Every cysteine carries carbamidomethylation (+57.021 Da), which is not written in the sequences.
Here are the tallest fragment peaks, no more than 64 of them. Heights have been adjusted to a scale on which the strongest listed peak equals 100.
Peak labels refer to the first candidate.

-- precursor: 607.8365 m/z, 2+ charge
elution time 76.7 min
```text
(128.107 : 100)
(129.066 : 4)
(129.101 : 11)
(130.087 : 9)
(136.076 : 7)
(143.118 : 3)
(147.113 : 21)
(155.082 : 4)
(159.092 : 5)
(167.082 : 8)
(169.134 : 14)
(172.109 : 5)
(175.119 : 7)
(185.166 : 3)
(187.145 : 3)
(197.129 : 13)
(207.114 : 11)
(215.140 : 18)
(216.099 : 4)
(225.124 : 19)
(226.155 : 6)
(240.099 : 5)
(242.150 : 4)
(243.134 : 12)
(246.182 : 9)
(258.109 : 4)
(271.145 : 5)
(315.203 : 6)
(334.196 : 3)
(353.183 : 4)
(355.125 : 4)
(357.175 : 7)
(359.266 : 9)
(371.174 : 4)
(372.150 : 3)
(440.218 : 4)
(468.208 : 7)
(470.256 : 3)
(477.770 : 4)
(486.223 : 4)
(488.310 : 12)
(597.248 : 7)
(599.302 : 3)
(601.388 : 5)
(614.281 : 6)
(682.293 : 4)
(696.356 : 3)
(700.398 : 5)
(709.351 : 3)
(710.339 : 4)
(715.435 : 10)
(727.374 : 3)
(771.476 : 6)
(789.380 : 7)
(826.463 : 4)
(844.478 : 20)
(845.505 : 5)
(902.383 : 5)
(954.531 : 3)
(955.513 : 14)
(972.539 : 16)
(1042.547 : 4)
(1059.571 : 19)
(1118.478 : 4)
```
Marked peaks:
  147.11 y1 +K
  246.18 y2 +V
  359.27 y3 +L
  488.31 y4 +E
  601.39 y5 +I
  715.44 y6 +N
  844.48 y7 +E
  972.54 y8 +Q
  1059.57 y9 +S
  243.13 b2 +[Acetyl]-LS
  614.28 b5 +QEN
  129.10 y1-H2O
  130.09 y1-NH3
  826.46 y7-H2O
  954.53 y8-H2O
  955.51 y8-NH3
  477.77 y8-H2O++
  1042.55 y9-NH3
  225.12 b2-H2O
  353.18 b3-H2O
  597.25 b5-NH3
  709.35 b6-H2O
  710.34 b6-NH3
  128.11 a1
  215.14 a2
  216.10 int. SQ
  240.10 int. QE-H2O
  258.11 int. QE
  357.18 int. ENI
  372.15 int. QEN
  486.22 int. ENIE
Likeliest peptide: [Acetyl]-LSQENIELVK
Assignment confidence: leaning
Lower-ranked matches: nothing close
Measured neutral mass: 1213.658 Da

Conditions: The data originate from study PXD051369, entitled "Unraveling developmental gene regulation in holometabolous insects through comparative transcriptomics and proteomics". Organism: Bombyx mori. Proteolysis was carried out with trypsin. Instrument: Orbitrap Exploris 480; fragmentation: HCD.